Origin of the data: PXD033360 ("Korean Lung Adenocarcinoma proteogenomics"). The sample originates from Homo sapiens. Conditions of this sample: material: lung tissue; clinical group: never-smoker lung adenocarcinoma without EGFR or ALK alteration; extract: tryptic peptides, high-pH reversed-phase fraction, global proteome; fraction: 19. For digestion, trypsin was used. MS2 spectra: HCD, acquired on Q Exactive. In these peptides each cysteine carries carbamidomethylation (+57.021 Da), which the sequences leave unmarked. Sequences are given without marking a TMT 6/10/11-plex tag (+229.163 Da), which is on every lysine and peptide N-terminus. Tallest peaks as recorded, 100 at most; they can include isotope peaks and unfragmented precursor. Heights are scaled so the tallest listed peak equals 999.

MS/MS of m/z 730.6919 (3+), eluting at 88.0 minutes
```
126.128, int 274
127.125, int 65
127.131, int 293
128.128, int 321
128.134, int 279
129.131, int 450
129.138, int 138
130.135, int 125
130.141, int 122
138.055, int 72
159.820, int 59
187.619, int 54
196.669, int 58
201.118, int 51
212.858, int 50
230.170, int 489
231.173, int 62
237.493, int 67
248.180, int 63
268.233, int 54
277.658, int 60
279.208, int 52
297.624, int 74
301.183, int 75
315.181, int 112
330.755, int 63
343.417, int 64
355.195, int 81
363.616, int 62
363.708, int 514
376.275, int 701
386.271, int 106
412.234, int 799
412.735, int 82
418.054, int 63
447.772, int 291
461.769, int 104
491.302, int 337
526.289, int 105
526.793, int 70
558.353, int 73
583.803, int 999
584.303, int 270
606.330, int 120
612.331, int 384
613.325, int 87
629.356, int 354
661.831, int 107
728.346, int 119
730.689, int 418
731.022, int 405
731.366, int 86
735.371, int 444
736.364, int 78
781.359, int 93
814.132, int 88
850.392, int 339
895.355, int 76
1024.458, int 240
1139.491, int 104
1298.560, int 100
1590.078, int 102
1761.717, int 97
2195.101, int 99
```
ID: RENPPVEDSSDEDDK - 99%
Theoretical neutral mass: 2189.0490 Da | Intensity explained: 82% | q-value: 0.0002 | Measured neutral mass: 2189.054 Da | Order not shown by the fragments: E2-N3
Fragment matches: 126.128 reporter, 127.125 reporter, 127.131 reporter, 128.128 reporter, 128.134 reporter, 129.131 reporter, 129.138 reporter, 130.135 reporter, 130.141 reporter, 230.170 intact tag, 231.173 intact tag isotope, 315.181 b3++, 355.195 b4-NH3++, 363.708 b4++, 376.275 y1, 386.271 b1, 412.234 b5++, 412.735 b5++ isotope, 461.769 b6++, 491.302 y2, 526.289 b7++, 526.793 b7++ isotope, 583.803 b8++, 584.303 b8++ isotope, 606.330 y3, 612.331 b3-NH3, 629.356 b3, 661.831 b10-H2O++, 728.346 b11++, 730.689 precursor+++, 731.022 precursor+++ isotope, 735.371 y4, 781.359 y12++, 850.392 y5, 1024.458 y7, 1139.491 y8